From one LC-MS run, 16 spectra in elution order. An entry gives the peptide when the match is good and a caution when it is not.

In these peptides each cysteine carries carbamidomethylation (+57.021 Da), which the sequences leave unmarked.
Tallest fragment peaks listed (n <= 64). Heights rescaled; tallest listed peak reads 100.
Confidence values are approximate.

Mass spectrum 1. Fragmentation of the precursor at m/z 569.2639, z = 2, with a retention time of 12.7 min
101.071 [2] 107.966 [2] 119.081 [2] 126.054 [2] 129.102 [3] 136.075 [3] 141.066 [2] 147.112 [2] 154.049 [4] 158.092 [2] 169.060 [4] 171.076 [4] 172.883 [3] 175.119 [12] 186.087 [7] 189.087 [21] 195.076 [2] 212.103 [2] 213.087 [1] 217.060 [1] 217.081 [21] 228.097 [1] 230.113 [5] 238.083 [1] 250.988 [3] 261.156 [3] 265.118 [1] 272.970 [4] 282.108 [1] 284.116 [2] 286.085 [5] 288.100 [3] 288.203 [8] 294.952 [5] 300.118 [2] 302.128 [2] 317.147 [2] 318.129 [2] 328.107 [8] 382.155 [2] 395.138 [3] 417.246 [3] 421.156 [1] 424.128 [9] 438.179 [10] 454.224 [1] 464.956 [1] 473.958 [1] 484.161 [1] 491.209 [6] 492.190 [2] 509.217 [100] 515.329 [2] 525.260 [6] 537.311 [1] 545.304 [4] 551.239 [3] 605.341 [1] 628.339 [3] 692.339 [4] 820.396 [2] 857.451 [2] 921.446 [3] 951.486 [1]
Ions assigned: 101.071: imm Q, 158.092: y(1)-NH3, 175.119: y(1), 189.087: a(2), 217.081: b(2), 288.203: y(2), 300.118: b(3)-H2O, 318.129: b(3), 417.246: y(3), 545.304: y(4), 628.339: y(5)-CH4SO, 692.339: y(5), 820.396: y(6), 857.451: y(7)-CH4SO, 921.446: y(7)
ID: SETQM[Oxidation]QEIR (99%)
Molecular formula: C44H76N14O19S
Share of listed intensity explained: 27%
Residues whose order the peaks leave open: S1-E2

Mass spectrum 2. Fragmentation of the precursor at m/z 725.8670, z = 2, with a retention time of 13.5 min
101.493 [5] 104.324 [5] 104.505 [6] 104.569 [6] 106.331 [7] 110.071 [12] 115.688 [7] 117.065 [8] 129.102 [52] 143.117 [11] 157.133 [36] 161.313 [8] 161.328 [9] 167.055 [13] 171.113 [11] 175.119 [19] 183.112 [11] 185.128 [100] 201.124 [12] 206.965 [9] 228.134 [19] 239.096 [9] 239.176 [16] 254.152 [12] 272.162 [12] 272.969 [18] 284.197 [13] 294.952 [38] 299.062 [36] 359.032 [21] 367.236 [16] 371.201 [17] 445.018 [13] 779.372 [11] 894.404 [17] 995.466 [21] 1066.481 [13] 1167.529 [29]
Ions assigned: 143.117: internal AV-CO, 157.133: a(2), 171.113: internal AV, 175.119: y(1), 183.112: internal VT-H2O, 185.128: b(2), 201.124: internal VT, 272.162: internal AVT, 284.197: b(3), 367.236: b(4)-H2O, 779.372: y(6), 894.404: y(7), 995.466: y(8), 1066.481: y(9), 1167.529: y(10)
ID: IAVTATDKNTCTR (99%)
Molecular formula: C58H103N19O22S
Share of listed intensity explained: 49%
Protein: Replication timing regulatory factor 1 S homeolog (rif1.S, I6N3H5)
Taxon: Xenopus laevis
Residues whose order the peaks leave open: I1-A2, K8-T12

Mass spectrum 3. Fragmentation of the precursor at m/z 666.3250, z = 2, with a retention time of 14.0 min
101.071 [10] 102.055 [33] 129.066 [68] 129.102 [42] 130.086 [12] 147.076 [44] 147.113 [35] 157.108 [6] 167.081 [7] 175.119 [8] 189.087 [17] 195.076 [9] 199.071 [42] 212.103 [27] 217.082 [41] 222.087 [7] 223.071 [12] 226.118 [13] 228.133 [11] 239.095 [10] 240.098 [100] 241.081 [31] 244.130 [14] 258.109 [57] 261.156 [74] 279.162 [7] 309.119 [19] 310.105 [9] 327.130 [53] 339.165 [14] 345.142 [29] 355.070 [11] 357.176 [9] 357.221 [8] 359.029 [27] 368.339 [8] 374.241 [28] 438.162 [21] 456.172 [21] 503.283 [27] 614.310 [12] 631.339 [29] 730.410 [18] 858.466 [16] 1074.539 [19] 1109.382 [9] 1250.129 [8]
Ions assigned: 101.071: imm Q, 102.055: a(1), 129.102: y(1)-H2O, 130.086: y(1)-NH3, 147.113: y(1), 189.087: internal SE-CO, 199.071: internal SE-H2O, 217.082: internal SE, 228.133: internal QV, 240.098: b(2)-H2O, 241.081: b(2)-NH3, 244.130: y(2)-NH3, 258.109: b(2), 261.156: y(2), 327.130: b(3)-H2O, 339.165: internal EQV-H2O, 345.142: b(3), 357.176: internal EQV, 374.241: y(3), 456.172: b(4)-H2O, 503.283: y(4), 614.310: y(5)-NH3, 631.339: y(5), 730.410: y(6), 858.466: y(7), 1074.539: y(9)
ID: EQSEQVQELNK (99%)
Molecular formula: C54H90N16O23
Share of listed intensity explained: 70%
Residues whose order the peaks leave open: E1-Q2

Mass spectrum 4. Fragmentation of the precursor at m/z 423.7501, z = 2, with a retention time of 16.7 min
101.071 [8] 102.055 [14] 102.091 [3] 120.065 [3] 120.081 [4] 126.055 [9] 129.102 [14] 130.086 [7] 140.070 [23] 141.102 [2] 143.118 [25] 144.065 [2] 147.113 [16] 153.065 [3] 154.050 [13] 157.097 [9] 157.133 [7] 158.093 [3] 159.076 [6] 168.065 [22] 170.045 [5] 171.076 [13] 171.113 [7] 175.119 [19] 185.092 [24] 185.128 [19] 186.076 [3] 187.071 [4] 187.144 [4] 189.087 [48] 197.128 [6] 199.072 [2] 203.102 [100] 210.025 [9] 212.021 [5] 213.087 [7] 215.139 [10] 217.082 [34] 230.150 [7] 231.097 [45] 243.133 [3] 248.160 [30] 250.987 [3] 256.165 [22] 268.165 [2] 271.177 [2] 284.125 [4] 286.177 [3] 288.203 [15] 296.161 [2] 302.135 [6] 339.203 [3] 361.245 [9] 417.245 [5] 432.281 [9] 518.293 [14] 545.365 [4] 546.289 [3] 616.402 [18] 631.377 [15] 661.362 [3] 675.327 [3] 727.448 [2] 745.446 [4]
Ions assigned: 102.055: imm E, 129.102: y(1)-H2O, 130.086: y(1)-NH3, 147.113: y(1), 203.102: a(2), 213.087: b(2)-H2O, 230.150: y(2)-H2O, 231.097: b(2), 248.160: y(2), 256.165: internal ALA, 268.165: internal ALT-H2O, 284.125: b(3)-H2O, 286.177: internal ALT, 302.135: b(3), 361.245: y(3), 432.281: y(4), 545.365: y(5), 616.402: y(6), 745.446: y(7)
ID: TEALALTK (99%)
Molecular formula: C37H67N9O13
Share of listed intensity explained: 43%
Protein: Replication timing regulatory factor 1 S homeolog (rif1.S, I6N3H5)
Taxon: Xenopus laevis
Residues whose order the peaks leave open: none

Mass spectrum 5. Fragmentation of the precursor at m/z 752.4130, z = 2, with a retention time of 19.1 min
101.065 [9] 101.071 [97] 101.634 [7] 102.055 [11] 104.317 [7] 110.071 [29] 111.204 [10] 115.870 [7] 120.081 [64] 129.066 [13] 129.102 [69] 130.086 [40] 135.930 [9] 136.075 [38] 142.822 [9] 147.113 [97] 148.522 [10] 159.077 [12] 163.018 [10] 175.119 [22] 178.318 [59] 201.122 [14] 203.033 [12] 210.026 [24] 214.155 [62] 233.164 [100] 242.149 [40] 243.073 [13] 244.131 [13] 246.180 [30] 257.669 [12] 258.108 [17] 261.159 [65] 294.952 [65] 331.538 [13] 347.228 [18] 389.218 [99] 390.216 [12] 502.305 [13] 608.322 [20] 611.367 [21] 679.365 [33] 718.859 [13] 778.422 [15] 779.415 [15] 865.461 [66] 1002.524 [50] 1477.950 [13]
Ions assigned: 101.071: imm Q, 110.071: imm H, 120.081: imm F, 129.102: y(1)-H2O, 130.086: y(1)-NH3, 147.113: y(1), 159.077: internal AS, 201.122: internal TV, 214.155: internal LQ-CO, 233.164: a(2), 242.149: internal LQ, 246.180: y(2), 261.159: b(2), 347.228: y(3), 389.218: b(3), 502.305: b(4), 608.322: y(6), 679.365: y(7), 778.422: y(8), 865.461: y(9), 1002.524: y(10)
ID: FLQLHSVASSSTVK (99%)
Molecular formula: C67H110N18O21
Share of listed intensity explained: 69%
Protein: Nuclear mitotic apparatus protein 1 S homeolog isoform X1 (numa1.S, A0A1L8HBI9)
Taxon: Xenopus laevis
Residues whose order the peaks leave open: F1-L2

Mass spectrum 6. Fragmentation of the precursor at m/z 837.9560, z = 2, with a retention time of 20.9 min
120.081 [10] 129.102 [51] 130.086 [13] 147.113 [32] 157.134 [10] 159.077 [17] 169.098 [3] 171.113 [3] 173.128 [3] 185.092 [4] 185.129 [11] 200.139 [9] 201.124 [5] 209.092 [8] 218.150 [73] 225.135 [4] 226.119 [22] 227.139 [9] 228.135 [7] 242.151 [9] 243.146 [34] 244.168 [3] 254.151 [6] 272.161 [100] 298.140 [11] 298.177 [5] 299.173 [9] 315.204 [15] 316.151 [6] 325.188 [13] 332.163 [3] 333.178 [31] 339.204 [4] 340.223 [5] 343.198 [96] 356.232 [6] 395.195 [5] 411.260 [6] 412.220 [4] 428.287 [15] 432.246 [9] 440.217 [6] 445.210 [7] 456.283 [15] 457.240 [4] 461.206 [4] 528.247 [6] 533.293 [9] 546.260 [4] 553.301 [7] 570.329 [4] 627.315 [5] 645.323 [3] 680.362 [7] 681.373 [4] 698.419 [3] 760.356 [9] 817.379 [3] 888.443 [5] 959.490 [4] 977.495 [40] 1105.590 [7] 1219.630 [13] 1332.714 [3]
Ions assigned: 120.081: imm F, 129.102: y(1)-H2O, 130.086: y(1)-NH3, 147.113: y(1), 157.134: internal LA-CO, 159.077: b(2), 169.098: internal PA, 171.113: internal GL, 185.129: internal LA, 200.139: y(2)-H2O, 201.124: y(2)-NH3, 218.150: y(2), 228.135: internal IN, 242.151: internal GLA, 243.146: internal NK, 244.168: a(3), 254.151: b(3)-H2O, 272.161: b(3), 298.140: internal PAE, 299.173: internal AIN, 315.204: a(4), 316.151: y(3)-NH3, 325.188: b(4)-H2O, 333.178: y(3), 343.198: b(4), 356.232: internal INK, 428.287: a(5), 432.246: y(4), 445.210: internal PAEF, 456.283: b(5), 533.293: y(5), 546.260: internal PAEFT, 553.301: y(10)²⁺, 570.329: b(6), 645.323: internal PAEFTV, 680.362: y(6), 698.419: b(7), 959.490: y(9)-H2O, 977.495: y(9), 1105.590: y(10), 1219.630: y(11), 1332.714: y(12)
ID: TGLAINKPAEFTVDAK (99%)
Molecular formula: C75H123N19O24
Share of listed intensity explained: 85%
Residues whose order the peaks leave open: T1-G2, P8-E10

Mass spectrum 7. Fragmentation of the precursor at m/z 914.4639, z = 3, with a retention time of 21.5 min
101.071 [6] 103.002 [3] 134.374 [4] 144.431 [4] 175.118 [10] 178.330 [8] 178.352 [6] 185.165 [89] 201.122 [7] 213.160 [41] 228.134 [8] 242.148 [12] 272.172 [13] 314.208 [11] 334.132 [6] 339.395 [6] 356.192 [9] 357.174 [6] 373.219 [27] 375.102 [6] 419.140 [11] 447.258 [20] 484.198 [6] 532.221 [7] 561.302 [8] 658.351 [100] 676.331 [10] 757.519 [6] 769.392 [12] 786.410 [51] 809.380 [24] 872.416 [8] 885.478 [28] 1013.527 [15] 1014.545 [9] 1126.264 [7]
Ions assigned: 101.071: imm Q, 175.118: y(1), 185.165: a(2), 213.160: b(2), 228.134: internal QV, 242.148: internal LQ, 314.208: b(3), 356.192: y(3)-NH3, 357.174: internal DLQ, 373.219: y(3), 419.140: internal TSDD, 561.302: y(5), 658.351: y(6), 786.410: y(7), 885.478: y(8), 1013.527: y(9)
ID: VITSDDIKESPSVEDLQVQPSTPTR (90%)
Molecular formula: C116H193N31O45
Share of listed intensity explained: 72%
Residues whose order the peaks leave open: V1-I2, S4-L16, S21-T22, P23-T24

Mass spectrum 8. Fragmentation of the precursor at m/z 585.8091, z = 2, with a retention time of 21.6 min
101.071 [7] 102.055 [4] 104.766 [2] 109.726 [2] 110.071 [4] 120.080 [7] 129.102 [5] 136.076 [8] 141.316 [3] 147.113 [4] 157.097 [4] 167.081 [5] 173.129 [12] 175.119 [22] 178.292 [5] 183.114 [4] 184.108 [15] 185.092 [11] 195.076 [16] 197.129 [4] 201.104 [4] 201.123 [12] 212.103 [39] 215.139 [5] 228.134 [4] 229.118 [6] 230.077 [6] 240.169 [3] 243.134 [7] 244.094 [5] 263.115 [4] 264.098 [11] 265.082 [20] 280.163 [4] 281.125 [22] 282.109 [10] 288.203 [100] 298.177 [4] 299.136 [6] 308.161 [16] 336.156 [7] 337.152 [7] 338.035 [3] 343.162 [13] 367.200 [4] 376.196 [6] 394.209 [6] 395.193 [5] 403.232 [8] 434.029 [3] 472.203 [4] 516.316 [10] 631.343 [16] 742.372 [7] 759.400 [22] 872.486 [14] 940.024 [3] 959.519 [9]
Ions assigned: 101.071: imm Q, 157.097: internal PS-CO, 167.081: internal PS-H2O, 173.129: internal SL-CO, 175.119: y(1), 183.114: internal SL-H2O, 184.108: a(2), 185.092: internal PS, 195.076: b(2)-NH3, 201.123: internal SL, 212.103: b(2), 229.118: internal DL, 244.094: internal QD, 281.125: b(3)-H2O, 282.109: b(3)-NH3, 288.203: y(2), 298.177: internal PSL, 299.136: b(3), 394.209: b(4)-H2O, 395.193: b(4)-NH3, 403.232: y(3), 472.203: internal QDLD, 516.316: y(4), 631.343: y(5), 742.372: y(6)-NH3, 759.400: y(6), 872.486: y(7), 959.519: y(8)
ID: NPSLQDLDIR (99%)
Molecular formula: C49H83N15O18
Share of listed intensity explained: 69%
Residues whose order the peaks leave open: N1-P2

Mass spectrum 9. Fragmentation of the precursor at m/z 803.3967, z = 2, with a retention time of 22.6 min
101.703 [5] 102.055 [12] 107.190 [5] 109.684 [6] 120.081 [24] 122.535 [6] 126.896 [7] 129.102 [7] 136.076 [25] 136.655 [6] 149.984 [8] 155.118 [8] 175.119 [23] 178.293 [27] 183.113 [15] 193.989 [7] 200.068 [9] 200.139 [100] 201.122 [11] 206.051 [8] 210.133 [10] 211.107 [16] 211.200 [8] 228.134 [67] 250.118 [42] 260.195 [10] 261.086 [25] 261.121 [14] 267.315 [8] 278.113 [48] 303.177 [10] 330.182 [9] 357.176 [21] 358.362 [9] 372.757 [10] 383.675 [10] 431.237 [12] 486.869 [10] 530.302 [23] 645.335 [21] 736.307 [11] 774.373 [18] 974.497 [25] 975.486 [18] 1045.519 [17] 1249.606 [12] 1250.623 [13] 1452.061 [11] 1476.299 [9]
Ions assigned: 102.055: imm E, 120.081: imm F, 175.119: y(1), 183.113: internal SI-H2O, 200.139: a(2), 201.122: internal SI, 211.107: b(2)-NH3, 228.134: b(2), 303.177: y(2), 357.176: b(3), 431.237: y(3), 530.302: y(4), 645.335: y(5), 774.373: y(6), 974.497: y(8), 1045.519: y(9), 1249.606: y(11)
ID: NLEGFASIEDVQQR (99%)
Molecular formula: C68H108N20O25
Share of listed intensity explained: 51%
Residues whose order the peaks leave open: N1-L2, G4-F5, S7-I8

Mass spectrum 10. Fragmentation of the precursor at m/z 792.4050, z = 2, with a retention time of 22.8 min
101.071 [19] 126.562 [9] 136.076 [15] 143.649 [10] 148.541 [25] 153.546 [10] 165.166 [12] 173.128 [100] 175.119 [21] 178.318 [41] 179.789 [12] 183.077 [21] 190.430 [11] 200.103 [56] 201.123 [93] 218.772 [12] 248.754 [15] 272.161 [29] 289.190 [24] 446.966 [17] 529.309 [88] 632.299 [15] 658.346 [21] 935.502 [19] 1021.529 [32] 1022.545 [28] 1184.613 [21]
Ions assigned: 101.071: imm Q, 136.076: imm Y, 173.128: a(2), 175.119: y(1), 200.103: internal AQ, 201.123: b(2), 272.161: b(3), 529.309: y(5), 632.299: b(6)-H2O, 658.346: y(6), 1021.529: y(9), 1184.613: y(10)
ID: SLAQYSYLEPGSIR (99%)
Molecular formula: C71H110N18O23
Share of listed intensity explained: 66%
Residues whose order the peaks leave open: S1-L2, S6-L8, P10-I13

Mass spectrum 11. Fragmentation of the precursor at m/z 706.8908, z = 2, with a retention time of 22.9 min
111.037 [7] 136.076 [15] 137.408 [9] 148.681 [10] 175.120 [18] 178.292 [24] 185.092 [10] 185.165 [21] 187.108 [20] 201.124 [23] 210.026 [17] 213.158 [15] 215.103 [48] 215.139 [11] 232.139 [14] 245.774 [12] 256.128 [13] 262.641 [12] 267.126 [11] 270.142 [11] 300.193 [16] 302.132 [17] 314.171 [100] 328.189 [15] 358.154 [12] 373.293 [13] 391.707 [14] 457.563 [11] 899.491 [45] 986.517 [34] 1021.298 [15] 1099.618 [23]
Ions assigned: 175.120: y(1), 185.092: internal SP, 185.165: internal VI-CO, 187.108: a(2), 201.124: internal IS, 213.158: internal VI, 215.103: b(2), 232.139: y(2), 256.128: internal SPA, 300.193: internal VIS, 314.171: b(3), 328.189: internal DVI, 899.491: y(9), 986.517: y(10), 1099.618: y(11)
ID: VDVISPALVASEGR (90%)
Molecular formula: C61H105N17O21
Share of listed intensity explained: 65%
Residues whose order the peaks leave open: V1-D2, P6-E12

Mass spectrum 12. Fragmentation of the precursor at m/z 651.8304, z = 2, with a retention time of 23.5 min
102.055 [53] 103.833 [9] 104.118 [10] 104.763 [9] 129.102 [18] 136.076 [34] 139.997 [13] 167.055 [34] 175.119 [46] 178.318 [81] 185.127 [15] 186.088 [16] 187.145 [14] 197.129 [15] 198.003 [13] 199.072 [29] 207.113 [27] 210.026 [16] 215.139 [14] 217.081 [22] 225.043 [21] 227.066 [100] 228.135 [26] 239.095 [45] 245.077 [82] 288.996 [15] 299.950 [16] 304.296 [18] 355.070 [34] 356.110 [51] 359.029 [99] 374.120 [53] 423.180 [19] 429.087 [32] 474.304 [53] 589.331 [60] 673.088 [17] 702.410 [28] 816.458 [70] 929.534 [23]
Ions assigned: 102.055: a(1), 175.119: y(1), 217.081: a(2), 227.066: b(2)-H2O, 228.135: internal IN, 245.077: b(2), 356.110: b(3)-H2O, 374.120: b(3), 474.304: y(4), 589.331: y(5), 702.410: y(6), 816.458: y(7), 929.534: y(8)
ID: EDEINLDSVLR (99%)
Molecular formula: C54H91N15O22
Share of listed intensity explained: 49%
Residues whose order the peaks leave open: E1-D2, S8-L10

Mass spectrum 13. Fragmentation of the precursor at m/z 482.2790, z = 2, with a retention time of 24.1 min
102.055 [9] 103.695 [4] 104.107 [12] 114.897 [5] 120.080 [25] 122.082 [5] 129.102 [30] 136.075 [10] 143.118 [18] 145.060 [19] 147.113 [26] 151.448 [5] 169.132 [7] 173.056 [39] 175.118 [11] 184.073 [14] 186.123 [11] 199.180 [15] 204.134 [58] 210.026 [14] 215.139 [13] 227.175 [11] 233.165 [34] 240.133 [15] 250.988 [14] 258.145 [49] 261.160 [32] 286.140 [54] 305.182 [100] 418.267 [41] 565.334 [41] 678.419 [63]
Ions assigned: 120.080: imm F, 129.102: y(1)-H2O, 145.060: a(2), 147.113: y(1), 173.056: b(2), 186.123: y(2)-H2O, 199.180: internal IL-CO, 204.134: y(2), 215.139: internal LT, 227.175: internal IL, 233.165: internal LF-CO, 258.145: a(3), 261.160: internal LF, 286.140: b(3), 305.182: y(3), 418.267: y(4), 565.334: y(5), 678.419: y(6)
ID: DGILFLTGK (99%)
Molecular formula: C45H74N10O13
Share of listed intensity explained: 82%
Residues whose order the peaks leave open: D1-G2

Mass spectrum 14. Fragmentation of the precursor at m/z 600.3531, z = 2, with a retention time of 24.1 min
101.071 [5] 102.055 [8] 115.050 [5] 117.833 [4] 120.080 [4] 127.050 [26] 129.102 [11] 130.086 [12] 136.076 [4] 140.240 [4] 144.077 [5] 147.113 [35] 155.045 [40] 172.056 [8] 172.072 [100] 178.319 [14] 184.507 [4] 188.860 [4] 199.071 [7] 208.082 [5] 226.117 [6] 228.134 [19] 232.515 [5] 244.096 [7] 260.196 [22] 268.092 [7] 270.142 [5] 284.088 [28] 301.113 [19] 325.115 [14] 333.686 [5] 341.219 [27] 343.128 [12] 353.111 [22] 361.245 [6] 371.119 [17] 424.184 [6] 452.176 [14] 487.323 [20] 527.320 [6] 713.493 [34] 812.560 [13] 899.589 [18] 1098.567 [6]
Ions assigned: 102.055: imm E, 129.102: y(1)-H2O, 130.086: y(1)-NH3, 144.077: a(2), 147.113: y(1), 155.045: b(2)-NH3, 172.072: b(2), 228.134: internal LN, 260.196: y(2), 284.088: b(3)-NH3, 301.113: b(3), 341.219: internal LLN, 371.119: b(4)-NH3, 487.323: y(4), 713.493: y(6), 812.560: y(7), 899.589: y(8)
ID: GNESVLLNIIK (99%)
Molecular formula: C53H94N14O17
Share of listed intensity explained: 67%
Protein: Zinc finger protein 462 (znf462.L, A0A1L8HYI8)
Taxon: Xenopus laevis
Residues whose order the peaks leave open: G1-N2, N8-I9

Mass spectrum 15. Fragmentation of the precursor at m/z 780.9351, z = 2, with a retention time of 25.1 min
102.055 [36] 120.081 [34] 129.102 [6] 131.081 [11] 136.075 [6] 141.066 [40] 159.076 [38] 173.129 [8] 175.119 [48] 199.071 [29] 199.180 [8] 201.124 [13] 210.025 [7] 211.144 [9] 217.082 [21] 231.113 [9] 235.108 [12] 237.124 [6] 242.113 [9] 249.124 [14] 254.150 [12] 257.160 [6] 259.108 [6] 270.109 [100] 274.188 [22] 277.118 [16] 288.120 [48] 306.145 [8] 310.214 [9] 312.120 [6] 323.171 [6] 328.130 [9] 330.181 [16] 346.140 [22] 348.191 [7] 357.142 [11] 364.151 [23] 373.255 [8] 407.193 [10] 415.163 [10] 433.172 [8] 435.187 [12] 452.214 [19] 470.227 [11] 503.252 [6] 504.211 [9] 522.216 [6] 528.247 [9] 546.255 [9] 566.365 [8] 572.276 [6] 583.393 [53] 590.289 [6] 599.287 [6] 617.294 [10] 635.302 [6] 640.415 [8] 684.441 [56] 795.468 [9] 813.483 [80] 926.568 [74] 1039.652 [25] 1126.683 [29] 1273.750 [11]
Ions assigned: 102.055: imm E, 120.081: imm F, 131.081: a(2), 141.066: b(2)-H2O, 159.076: b(2), 173.129: internal SL-CO, 175.119: y(1), 199.071: internal SE-H2O, 201.124: internal SL, 211.144: internal PL, 217.082: internal SE, 235.108: internal FS, 249.124: internal EF-CO, 257.160: y(2)-NH3, 259.108: internal EF-H2O, 270.109: b(3)-H2O, 274.188: y(2), 277.118: internal EF, 288.120: b(3), 310.214: internal PLV, 330.181: internal FSL-H2O, 346.140: internal SEF-H2O, 348.191: internal FSL, 364.151: internal SEF, 373.255: y(3), 407.193: a(4), 435.187: b(4), 504.211: b(5)-H2O, 522.216: b(5), 566.365: y(5)-NH3, 583.393: y(5), 617.294: b(6)-H2O, 635.302: b(6), 684.441: y(6), 795.468: y(7)-H2O, 813.483: y(7), 926.568: y(8), 1039.652: y(9), 1126.683: y(10), 1273.750: y(11)
ID: ASEFSLLETPLVVR (99%)
Molecular formula: C71H117N17O22
Share of listed intensity explained: 83%
Residues whose order the peaks leave open: A1-S2, P10-L11

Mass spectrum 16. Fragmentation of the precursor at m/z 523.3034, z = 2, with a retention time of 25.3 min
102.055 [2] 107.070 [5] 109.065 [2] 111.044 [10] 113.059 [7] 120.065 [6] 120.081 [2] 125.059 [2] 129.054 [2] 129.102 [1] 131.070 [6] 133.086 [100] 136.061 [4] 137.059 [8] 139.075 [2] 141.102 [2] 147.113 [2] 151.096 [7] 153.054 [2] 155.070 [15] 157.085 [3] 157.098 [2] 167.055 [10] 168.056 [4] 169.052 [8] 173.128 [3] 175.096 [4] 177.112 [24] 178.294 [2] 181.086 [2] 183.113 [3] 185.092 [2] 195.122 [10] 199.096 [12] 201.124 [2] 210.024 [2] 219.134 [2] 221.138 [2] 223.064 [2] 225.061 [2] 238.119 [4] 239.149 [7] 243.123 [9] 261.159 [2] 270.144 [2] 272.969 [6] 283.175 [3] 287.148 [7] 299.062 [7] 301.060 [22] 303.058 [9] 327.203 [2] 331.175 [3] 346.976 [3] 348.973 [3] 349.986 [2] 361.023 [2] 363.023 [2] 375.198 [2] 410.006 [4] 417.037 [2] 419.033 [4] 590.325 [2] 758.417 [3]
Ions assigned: none
ID: no peptide assigned

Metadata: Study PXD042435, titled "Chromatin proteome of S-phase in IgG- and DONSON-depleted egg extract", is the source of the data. The sample was taken from Xenopus laevis. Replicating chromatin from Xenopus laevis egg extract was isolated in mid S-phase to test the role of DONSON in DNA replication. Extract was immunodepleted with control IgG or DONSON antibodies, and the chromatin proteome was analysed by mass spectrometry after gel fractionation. Conditions of this sample: material: egg extract replicating chromatin; fraction: band 03. Proteins were cut into peptides with trypsin. The data come from Orbitrap Fusion Lumos.